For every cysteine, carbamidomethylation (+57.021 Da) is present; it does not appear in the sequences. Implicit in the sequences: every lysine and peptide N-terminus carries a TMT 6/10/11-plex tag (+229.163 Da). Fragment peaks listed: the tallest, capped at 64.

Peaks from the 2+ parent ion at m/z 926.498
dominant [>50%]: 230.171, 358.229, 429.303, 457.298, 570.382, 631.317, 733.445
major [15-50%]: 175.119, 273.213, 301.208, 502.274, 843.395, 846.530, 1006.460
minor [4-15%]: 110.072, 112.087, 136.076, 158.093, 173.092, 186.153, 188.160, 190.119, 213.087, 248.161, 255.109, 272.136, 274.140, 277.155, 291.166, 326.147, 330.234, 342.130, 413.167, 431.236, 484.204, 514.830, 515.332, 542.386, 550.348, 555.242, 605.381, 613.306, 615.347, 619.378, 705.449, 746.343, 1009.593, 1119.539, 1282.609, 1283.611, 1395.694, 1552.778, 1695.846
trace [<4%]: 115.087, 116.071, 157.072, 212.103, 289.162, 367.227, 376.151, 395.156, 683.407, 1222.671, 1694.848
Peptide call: AGVIYIYPDEAAANR (0.99)
Molecular formula: C81[13C]4H131N20[15N]O25; Monoisotopic mass: 1850.9730 Da; Intensity explained: 87%; Measured neutral mass: 1850.981 Da; Order not fixed by the main ion series: none
Identified fragments: 112.087 is R-NH3 immonium; 136.076 is Y immonium; 158.093 is y1-NH3; 175.119 is y1; 213.087 is PD internal; 230.171 is cleaved tag; 272.136 is y2-NH3; 273.213 is a1; 277.155 is IY internal; 289.162 is y2; 301.208 is b1; 330.234 is a2; 342.130 is PDE internal; 358.229 is b2; 376.151 is YPD internal; 413.167 is PDEA internal; 429.303 is a3; 431.236 is y4; 457.298 is b3; 484.204 is PDEAA internal; 502.274 is y5; 542.386 is a4; 555.242 is PDEAAA internal; 570.382 is b4; 613.306 is y6-H2O; 631.317 is y6; 705.449 is a5; 733.445 is b5; 746.343 is y7; 843.395 is y8; 846.530 is b6; 1006.460 is y9; 1009.593 is b7; 1119.539 is y10; 1282.609 is y11; 1283.611 is y11 M+1; 1395.694 is y12

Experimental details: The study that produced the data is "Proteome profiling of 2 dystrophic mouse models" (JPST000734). Species: Mus musculus. Sample conditions: strain: C57BL/6 background; material: tibialis anterior muscle; health: mixed: healthy and Duchenne muscular dystrophy models; time: 80 weeks of age; multiplexed genotypes: wild type, mdx, mdx52 (3 mice each); fraction: IEF fraction 41. enzyme=trypsin. Instrument and fragmentation method: Q Exactive, HCD.